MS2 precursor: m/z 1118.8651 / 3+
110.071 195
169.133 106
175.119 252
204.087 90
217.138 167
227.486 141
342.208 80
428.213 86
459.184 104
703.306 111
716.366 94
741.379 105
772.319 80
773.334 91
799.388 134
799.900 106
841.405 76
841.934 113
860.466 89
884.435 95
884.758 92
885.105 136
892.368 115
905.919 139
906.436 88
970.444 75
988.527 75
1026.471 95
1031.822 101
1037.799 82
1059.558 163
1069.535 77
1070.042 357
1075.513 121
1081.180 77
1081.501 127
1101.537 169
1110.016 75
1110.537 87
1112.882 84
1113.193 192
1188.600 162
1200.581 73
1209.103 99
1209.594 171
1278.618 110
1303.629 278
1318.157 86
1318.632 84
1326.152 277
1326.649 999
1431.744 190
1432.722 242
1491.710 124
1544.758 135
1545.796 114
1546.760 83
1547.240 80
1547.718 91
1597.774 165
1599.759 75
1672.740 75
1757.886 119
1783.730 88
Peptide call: no peptide assigned
Observed mass: 3353.573 Da

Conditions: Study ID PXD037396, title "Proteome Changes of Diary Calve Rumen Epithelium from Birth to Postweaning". Organism(s): Bos taurus. Experimental condition: strain: Holstein; material: rumen epithelium. Digestion: trypsin. Spectra were recorded on Q Exactive HF using HCD fragmentation.